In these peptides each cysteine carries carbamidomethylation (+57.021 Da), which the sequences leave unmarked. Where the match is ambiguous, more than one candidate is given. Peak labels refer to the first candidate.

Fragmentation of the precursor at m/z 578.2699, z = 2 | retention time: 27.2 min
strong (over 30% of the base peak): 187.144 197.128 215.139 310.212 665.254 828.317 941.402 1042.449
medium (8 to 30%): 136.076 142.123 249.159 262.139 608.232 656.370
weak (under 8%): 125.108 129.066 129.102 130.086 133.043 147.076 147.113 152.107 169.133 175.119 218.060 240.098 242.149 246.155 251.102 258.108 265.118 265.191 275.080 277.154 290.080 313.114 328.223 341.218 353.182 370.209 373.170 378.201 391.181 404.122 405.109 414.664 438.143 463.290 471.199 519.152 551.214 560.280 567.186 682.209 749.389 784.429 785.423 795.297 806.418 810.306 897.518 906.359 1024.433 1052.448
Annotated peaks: 828.32 [y7]; 665.25 [y6]; 941.40 [y8]; 187.14 [a2]; 215.14 [b2]; 197.13 [b2-H2O]; 310.21 [b3-H2O]; 1042.45 [y9]; 136.08 [imm. Y]; 249.16 [LY-CO internal]; 608.23 [y5]; 262.14 [y2]; 129.10 [y1-H2O]; 277.15 [LY internal]; 147.11 [y1]; 551.21 [y4]; 275.08 [GGC internal]; 373.17 [y3-H2O]; 414.66 [y7^2]; 328.22 [b3]; 391.18 [y3]; 405.11 [CED internal]; 130.09 [y1-NH3]; 378.20 [TLY internal]; 218.06 [GC internal]; 404.12 [GGCE internal]; 133.04 [imm. C(cam)]; 471.20 [y8^2]; 438.14 [YGGC internal]; 810.31 [y7-H2O]; 1024.43 [y9-H2O]; 290.08 [CE internal]
Suggested sequence: ITLYGGCEDK (99%)
Elemental formula: C49H78N12O18S
Intensity explained: 84%
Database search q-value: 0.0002

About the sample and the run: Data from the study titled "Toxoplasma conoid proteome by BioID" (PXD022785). Sample organism: Toxoplasma gondii RH. Sample conditions: strain: RH Δku80 TATi; material: tachyzoites; treatment: biotin; dose: 150 µM; time: 24 h; medium: ED1 medium in human foreskin fibroblasts; extract: streptavidin pulldown. Proteolytic enzyme: trypsin. For these measurements the instrument was Q Exactive.